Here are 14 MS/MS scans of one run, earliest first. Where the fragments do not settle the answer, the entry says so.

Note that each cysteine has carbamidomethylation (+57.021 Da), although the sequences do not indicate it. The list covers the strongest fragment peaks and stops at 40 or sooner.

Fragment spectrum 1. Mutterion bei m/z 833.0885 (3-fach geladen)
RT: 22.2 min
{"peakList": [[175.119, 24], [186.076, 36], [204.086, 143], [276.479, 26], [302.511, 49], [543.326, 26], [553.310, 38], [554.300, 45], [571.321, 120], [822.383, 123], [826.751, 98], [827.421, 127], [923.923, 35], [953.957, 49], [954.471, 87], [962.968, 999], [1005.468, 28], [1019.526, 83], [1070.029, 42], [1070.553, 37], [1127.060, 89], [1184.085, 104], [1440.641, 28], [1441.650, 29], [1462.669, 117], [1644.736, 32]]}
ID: KNNTIPTSNNVTSSTTAATSSSRR isolated at M+2
Probability correct: 0.90
Alternative assignments: n/a
Backbone bonds with an ion: 6 of 23; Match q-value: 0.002
Annotated peaks: 175.119 y1 | 543.326 a5 | 553.310 b5-18 | 554.300 b5-17 | 571.321 b5 | 822.383 b16-17^2+ | 826.751 precursor-17^3+ | 953.957 y19-18^2+ | 954.471 y19-17^2+ | 962.968 y19^2+ | 1019.526 y20^2+ | 1070.029 y21^2+ | 1127.060 y22^2+ | 1184.085 y23^2+

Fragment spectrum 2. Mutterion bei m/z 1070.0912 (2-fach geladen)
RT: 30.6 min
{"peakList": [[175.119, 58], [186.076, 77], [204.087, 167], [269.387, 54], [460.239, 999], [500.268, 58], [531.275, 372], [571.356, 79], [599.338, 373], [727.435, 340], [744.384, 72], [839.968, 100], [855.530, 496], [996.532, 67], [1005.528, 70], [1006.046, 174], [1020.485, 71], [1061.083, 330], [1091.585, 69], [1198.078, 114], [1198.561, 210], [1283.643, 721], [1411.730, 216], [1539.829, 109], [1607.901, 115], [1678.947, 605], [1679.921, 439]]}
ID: KLEEVKKPEEALNVAPSEK isolated at M+1
Probability correct: 0.99
Alternative assignments: n/a
Backbone bonds with an ion: 9 of 18; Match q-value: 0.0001; Protein's organism: Nasonia vitripennis
Annotated peaks: 460.239 y4 | 500.268 b4 | 531.275 y5 | 599.338 b5 | 727.435 b6 | 744.384 y7 | 839.968 b15^2+ | 855.530 b7 | 996.532 b18^2+ | 1005.528 y18^2+ | 1061.083 precursor-17^2+ | 1283.643 y12 | 1411.730 y13 | 1539.829 y14 | 1607.901 b14 | 1678.947 b15

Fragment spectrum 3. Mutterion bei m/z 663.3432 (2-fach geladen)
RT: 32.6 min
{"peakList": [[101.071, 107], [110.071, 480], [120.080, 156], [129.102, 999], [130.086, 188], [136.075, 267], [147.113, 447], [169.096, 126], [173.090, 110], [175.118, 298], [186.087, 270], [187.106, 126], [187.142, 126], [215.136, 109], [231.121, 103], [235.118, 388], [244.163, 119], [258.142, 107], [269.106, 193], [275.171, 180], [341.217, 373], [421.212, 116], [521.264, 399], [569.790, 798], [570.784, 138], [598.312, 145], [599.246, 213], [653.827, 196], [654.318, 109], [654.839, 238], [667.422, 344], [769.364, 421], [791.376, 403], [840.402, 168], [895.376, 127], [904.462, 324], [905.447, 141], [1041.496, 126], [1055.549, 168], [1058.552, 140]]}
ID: VSPHIGDELTEK isolated at M+1
Probability correct: 0.90
Alternative assignments: n/a
Backbone bonds with an ion: 5 of 11; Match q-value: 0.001; Protein's organism: Nasonia vitripennis
Annotated peaks: 110.071 immonium H | 129.102 y1-18 | 130.086 y1-17 | 147.113 y1 | 169.096 b2-18 | 187.106 b2 | 258.142 y2-18 | 521.264 y9^2+ | 569.790 y10^2+ | 791.376 y7 | 904.462 y8

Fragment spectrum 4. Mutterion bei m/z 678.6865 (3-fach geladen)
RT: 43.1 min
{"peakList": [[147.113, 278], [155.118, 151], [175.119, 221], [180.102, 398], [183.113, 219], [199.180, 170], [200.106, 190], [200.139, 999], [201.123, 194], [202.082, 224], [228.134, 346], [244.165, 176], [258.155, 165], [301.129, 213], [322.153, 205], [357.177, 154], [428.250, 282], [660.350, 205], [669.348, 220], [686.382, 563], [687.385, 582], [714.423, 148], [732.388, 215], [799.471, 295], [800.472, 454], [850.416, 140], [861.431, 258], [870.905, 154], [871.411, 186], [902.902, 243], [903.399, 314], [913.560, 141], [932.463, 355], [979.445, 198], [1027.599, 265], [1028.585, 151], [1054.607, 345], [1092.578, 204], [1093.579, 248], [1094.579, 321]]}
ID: SNETVLKESIAENQETIK isolated at M+1
Probability correct: 0.90
Alternative assignments: n/a
Backbone bonds with an ion: 5 of 17; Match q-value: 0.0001; Protein's organism: Nasonia vitripennis
Annotated peaks: 147.113 y1 | 202.082 b2 | 732.388 y6 | 861.431 y7 | 932.463 y8

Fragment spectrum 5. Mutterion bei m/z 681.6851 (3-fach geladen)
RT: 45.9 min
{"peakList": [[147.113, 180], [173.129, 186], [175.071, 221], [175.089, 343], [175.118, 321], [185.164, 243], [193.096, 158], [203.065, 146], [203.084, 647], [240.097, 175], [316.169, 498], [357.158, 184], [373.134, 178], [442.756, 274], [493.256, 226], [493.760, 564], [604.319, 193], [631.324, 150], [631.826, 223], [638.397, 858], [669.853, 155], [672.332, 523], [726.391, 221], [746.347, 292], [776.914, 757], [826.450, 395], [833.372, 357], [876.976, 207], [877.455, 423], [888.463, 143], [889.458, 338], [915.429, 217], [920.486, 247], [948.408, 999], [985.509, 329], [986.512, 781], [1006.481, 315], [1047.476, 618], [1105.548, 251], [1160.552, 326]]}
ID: DSSTVTLYRHEDPVLGPR isolated at M+1
Probability correct: 0.99
Alternative assignments: n/a
Backbone bonds with an ion: 8 of 17; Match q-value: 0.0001; Protein's organism: Nasonia vitripennis
Annotated peaks: 175.071 a2 | 175.118 y1 | 203.065 b2 | 373.134 b4-18 | 638.397 y6 | 669.853 y11^2+ | 726.391 y12^2+ | 776.914 y13^2+ | 826.450 y14^2+ | 876.976 y15^2+ | 920.486 y16^2+ | 1006.481 b9-17

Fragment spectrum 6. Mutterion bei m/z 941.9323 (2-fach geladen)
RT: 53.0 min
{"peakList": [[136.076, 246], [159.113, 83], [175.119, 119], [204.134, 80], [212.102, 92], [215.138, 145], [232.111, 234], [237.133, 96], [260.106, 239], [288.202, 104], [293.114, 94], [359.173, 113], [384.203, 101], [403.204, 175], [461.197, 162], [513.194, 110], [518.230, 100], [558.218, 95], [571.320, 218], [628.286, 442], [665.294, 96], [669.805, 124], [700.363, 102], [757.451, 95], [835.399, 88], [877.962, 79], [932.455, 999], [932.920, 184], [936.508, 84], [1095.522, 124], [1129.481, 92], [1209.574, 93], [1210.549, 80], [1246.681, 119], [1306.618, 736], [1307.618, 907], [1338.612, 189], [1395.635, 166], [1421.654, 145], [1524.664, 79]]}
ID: STSNANPNYPGLFDNNR isolated at M+2
Probability correct: 0.50
Alternative assignments: STSNANPN[Deamidated]YPGLFDNNR isolated at M+1 (0.25); STSNAN[Deamidated]PNYPGLFDNNR isolated at M+1 (0.20)
The 1 Da shift has two readings: isotope or deamidation.
Protein's organism: Nasonia vitripennis
Annotated peaks (top candidate): 136.076 immonium Y | 175.119 y1 | 403.204 y3 | 461.197 b5 | 518.230 y4 | 558.218 b6-17 | 665.294 y5 | 835.399 y7 | 932.455 y8 | 1095.522 y9 | 1209.574 y10 | 1306.618 y11 | 1307.618 y11 M+1

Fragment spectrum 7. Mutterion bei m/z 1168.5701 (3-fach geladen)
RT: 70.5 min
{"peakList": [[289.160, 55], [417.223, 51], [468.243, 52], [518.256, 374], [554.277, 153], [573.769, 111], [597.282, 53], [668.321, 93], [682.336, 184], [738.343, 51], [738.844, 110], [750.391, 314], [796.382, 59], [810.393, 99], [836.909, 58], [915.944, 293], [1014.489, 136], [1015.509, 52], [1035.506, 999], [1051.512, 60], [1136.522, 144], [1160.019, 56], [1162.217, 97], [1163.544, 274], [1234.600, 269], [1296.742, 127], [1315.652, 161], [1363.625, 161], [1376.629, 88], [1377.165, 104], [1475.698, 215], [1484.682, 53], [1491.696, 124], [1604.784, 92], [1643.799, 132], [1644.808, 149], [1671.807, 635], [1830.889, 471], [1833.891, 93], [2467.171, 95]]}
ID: FIEFGRPPAWNCPVPELQEAQPQQQHQNR isolated at M+2
Probability correct: 0.99
Alternative assignments: n/a
Backbone bonds with an ion: 14 of 28; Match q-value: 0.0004; Protein's organism: Nasonia vitripennis
Annotated peaks: 289.160 y2 | 417.223 y3 | 468.243 int(PELQ) | 518.256 y8^2+ | 554.277 y4 | 573.769 y9-17^2+ | 597.282 int(PELQE) | 668.321 int(PELQEA) | 682.336 y5 | 738.343 b12^2+ | 738.844 b12^2+ M+1 | 750.391 b6 | 810.393 y6 | 915.944 y15^2+ | 1035.506 y8 | 1162.217 precursor-17^3+ | 1234.600 y10 | 1315.652 b11 | 1363.625 y11 | 1475.698 b12 | 1491.696 y12 | 1604.784 y13 | 1643.799 a14 | 1644.808 a14 M+1 | 1671.807 b14 | 1830.889 y15 | 2467.171 b21

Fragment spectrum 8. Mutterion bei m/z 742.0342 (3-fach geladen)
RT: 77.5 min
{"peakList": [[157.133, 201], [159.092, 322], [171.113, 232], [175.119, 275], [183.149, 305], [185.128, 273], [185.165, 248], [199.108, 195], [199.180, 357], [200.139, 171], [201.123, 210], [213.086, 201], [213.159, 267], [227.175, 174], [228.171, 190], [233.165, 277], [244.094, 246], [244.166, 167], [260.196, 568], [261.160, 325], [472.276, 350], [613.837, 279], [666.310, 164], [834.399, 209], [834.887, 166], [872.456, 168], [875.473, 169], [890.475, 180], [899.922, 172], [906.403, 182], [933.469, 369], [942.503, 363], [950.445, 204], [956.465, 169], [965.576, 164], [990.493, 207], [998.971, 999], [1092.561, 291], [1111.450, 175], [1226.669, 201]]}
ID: KVPTMFASGSYVYGELPDLK + a sodium ion in place of a proton (+21.982 Da) (site open)
Probability correct: 0.40
Alternative assignments: n/a
Annotated peaks: 228.171 b2 | 260.196 y2 | 472.276 y4 | 834.399 y15^2+ | 899.922 y16^2+ | 950.445 y17^2+ | 956.465 y8 | 998.971 y18^2+

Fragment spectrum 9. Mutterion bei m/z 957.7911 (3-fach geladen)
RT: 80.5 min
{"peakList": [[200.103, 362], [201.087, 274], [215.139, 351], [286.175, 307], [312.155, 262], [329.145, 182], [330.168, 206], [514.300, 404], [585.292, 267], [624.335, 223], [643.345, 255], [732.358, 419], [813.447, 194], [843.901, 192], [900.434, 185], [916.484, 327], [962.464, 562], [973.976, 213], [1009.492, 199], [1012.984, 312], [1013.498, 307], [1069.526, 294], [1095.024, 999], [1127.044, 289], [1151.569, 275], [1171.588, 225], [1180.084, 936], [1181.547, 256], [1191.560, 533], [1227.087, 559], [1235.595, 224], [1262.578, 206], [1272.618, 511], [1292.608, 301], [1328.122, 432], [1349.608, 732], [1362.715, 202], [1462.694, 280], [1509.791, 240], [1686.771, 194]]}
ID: none found

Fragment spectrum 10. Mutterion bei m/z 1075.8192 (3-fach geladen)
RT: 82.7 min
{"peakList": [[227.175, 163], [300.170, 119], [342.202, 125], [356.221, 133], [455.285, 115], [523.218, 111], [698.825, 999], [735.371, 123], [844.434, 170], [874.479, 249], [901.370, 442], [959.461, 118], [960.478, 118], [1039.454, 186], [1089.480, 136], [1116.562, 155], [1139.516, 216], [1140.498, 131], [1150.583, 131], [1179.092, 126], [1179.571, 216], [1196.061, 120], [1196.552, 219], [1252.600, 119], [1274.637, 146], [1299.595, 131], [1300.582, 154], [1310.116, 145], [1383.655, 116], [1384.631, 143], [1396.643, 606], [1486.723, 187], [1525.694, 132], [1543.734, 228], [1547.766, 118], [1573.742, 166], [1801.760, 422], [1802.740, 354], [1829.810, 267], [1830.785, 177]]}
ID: DNTEFDLLTVNETSVEPPQDDGNSLNSPR with a sodium ion in place of a proton (+21.982 Da) (unlocalised)
Probability correct: 0.40
Alternative assignments: n/a
Annotated peaks: 227.175 int(LL) | 342.202 int(DLL) | 698.825 y13^2+ | 844.434 y8 | 959.461 y9 | 1039.454 y19^2+ | 1139.516 y21^2+ | 1196.061 y22^2+ | 1252.600 y23^2+ | 1299.595 y12 | 1310.116 y24^2+ | 1383.655 y25^2+ | 1396.643 y13 | 1525.694 y14 | 1829.810 b16

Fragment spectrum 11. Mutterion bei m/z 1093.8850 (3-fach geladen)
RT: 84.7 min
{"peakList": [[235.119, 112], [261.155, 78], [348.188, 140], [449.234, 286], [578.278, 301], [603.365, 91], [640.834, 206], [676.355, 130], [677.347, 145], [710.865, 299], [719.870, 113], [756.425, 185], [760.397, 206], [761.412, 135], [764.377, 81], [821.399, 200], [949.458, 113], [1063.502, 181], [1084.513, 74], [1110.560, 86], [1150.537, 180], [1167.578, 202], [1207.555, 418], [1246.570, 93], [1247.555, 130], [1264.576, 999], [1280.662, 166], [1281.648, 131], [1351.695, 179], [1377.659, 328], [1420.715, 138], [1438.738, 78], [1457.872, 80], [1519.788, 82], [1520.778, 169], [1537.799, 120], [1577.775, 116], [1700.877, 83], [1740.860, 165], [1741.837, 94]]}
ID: HPGLVVGTSFDGLASVYSLLGGSNQGSVETSNK isolated at M+2
Probability correct: 0.99
Alternative assignments: n/a
Backbone bonds with an ion: 22 of 32; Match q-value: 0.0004
Annotated peaks: 235.119 b2 | 261.155 y2 | 348.188 y3 | 449.234 y4 | 578.278 y5 | 603.365 b6 | 640.834 b13^2+ | 676.355 b14^2+ | 677.347 y6 | 710.865 b15-18^2+ | 719.870 b15^2+ | 760.397 b16-18^2+ | 764.377 y7 | 821.399 y8 | 949.458 y9 | 1063.502 y10 | 1110.560 b11 | 1150.537 y11 | 1167.578 b12 | 1207.555 y12 | 1246.570 y13-18 | 1247.555 y13-17 | 1264.576 y13 | 1280.662 b13 | 1351.695 b14 | 1377.659 y14 | 1420.715 b15-18 | 1438.738 b15 | 1519.788 b16-18 | 1537.799 b16 | 1577.775 y16 | 1700.877 b17

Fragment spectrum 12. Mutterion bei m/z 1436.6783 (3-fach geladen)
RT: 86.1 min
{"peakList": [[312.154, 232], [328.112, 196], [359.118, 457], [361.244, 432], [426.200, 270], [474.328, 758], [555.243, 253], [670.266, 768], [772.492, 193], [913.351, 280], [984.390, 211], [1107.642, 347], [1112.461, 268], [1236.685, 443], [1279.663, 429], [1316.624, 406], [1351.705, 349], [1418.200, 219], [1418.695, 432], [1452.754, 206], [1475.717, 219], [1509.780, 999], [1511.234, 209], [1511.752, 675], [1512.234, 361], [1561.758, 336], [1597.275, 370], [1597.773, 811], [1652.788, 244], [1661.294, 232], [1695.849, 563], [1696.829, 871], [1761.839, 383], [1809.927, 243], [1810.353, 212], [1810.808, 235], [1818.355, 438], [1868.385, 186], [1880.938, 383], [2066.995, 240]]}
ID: NEDPDVNEAQATADAERLVEAGEGQWGTDESTFNAILITK isolated at M+3
Probability correct: 0.99
Alternative assignments: n/a
Backbone bonds with an ion: 20 of 39; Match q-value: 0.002; Protein's organism: Nasonia vitripennis
Annotated peaks: 312.154 int(PDV) | 328.112 int(DPD) | 359.118 b3 | 361.244 y3 | 426.200 int(PDVN) | 474.328 y4 | 555.243 int(PDVNE) | 670.266 b6 | 772.492 y7 | 913.351 b8 | 984.390 b9 | 1107.642 y10 | 1112.461 b10 | 1236.685 y11 | 1351.705 y12 | 1418.200 y26^2+ | 1418.695 y26^2+ M+1 | 1452.754 y13 | 1475.717 y27^2+ | 1509.780 y14 | 1511.234 y28^2+ | 1561.758 y29^2+ | 1597.275 y30^2+ | 1597.773 y30^2+ M+1 | 1652.788 y31-17^2+ | 1661.294 y31^2+ | 1695.849 y15 | 1696.829 y32^2+ | 1818.355 y34^2+ | 1880.938 y17 | 2066.995 y19

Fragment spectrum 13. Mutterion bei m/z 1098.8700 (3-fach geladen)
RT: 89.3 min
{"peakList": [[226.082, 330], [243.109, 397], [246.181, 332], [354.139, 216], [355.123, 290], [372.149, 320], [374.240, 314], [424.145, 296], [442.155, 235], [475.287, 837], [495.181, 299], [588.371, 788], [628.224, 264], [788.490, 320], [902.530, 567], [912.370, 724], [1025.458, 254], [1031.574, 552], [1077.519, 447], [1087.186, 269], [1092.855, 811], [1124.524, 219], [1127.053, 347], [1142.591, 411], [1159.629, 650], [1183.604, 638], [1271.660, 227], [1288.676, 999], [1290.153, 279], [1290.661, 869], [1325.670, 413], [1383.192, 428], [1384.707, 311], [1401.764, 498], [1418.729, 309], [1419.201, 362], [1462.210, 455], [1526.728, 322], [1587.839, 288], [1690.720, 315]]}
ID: QNESADANVLVNVESDWLEQENSILTQVK + a sodium ion in place of a proton (+21.982 Da) (site open)
Probability correct: 0.90
Alternative assignments: n/a
Protein's organism: Nasonia vitripennis
Annotated peaks: 226.082 b2-17 | 243.109 b2 | 246.181 y2 | 354.139 b3-18 | 355.123 b3-17 | 372.149 b3 | 374.240 y3 | 442.155 b4-17 | 475.287 y4 | 588.371 y5 | 628.224 b6-17 | 788.490 y7 | 902.530 y8 | 912.370 b9-17 | 1025.458 b10-17 | 1031.574 y9 | 1077.519 y18^2+ | 1092.855 precursor-18^3+ | 1124.524 b11-17 | 1127.053 y19^2+ | 1159.629 y10 | 1183.604 y20^2+ | 1271.660 y11-17 | 1288.676 y11 | 1290.153 y22^2+ | 1325.670 y23^2+ | 1383.192 y24^2+ | 1401.764 y12 | 1462.210 y26^2+ | 1526.728 y27^2+ | 1587.839 y13 | 1690.720 b16-17

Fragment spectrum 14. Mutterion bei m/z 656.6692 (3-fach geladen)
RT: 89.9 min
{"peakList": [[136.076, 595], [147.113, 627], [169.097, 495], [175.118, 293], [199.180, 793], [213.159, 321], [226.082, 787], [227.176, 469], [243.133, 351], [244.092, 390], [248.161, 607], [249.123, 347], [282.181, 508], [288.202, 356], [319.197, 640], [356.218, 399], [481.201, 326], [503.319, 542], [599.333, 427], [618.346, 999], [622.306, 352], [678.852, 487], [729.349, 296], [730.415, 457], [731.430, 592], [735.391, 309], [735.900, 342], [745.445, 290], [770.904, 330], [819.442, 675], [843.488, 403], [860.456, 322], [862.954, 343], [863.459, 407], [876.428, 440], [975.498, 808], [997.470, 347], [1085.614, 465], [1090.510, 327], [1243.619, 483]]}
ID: ENSPAIIFVDEIDAIATK with a sodium ion in place of a proton (+21.982 Da); the site is not settled
Probability correct: 0.90
Alternative assignments: n/a
Protein's organism: Nasonia vitripennis
Annotated peaks: 147.113 y1 | 169.097 int(PA) | 199.180 int(II-28) | 226.082 b2-18 | 227.176 int(II) | 243.133 int(EI) | 244.092 b2 | 248.161 y2 | 282.181 int(PAI) | 319.197 y3 | 481.201 b5-18 | 503.319 y5 | 618.346 y6 | 622.306 y11^2+ | 678.852 y12^2+ | 731.430 y7 | 735.391 y13^2+ | 770.904 y14^2+ | 819.442 y15^2+ | 860.456 y8 | 862.954 y16^2+ | 863.459 y16^2+ M+1 | 997.470 y9 | 1090.510 b10-18 | 1243.619 y11

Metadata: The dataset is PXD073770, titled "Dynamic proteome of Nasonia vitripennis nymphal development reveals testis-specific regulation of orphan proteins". The specimen is from Nasonia vitripennis. Protease for the digest: trypsin. These spectra were measured on Q Exactive HF.